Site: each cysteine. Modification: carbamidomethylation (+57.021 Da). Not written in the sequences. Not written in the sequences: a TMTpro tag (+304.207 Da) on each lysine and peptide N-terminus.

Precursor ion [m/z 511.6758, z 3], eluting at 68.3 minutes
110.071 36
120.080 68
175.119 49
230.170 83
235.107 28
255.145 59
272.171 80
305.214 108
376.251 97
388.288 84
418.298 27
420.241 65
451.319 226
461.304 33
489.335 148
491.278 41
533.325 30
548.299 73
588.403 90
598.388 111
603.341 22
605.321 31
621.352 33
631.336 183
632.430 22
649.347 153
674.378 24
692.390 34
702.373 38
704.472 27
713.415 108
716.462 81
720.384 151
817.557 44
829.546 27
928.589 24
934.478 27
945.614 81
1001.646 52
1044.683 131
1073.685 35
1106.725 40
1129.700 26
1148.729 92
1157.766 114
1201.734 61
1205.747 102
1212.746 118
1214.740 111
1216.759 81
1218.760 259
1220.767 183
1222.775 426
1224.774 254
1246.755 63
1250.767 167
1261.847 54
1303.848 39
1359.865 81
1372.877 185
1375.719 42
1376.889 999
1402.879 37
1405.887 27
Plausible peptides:
  AIVQLKPR	0.99
Modified residues: only the fixed ones
Mass error: -0.2 ppm
Explained intensity: 19%
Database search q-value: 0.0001
From protein: Plectin (Plec, Q9QXS1)
Residues: 935-942
Residues the ladder does not order: none
Interpreted peaks: 489.335 b2 | 1044.683 y6 | 1157.766 y7 | 305.214 cleaved tag | 376.251 b1 | 588.403 b3 | 716.462 b4 | 945.614 y5 | 272.171 y2 | 255.145 y2-17 | 1261.847 b6 | 175.119 y1 | 817.557 y4 | 829.546 b5 | 704.472 y3 | 928.589 y5-17

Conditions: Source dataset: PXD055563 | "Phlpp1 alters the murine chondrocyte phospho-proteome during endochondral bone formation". The sample was obtained from Mus musculus. Sample details: material: chondrocytes; extract: total protein (unenriched); fraction: 11. The peptides come from proteins digested with trypsin. The instrument was Orbitrap Fusion Lumos.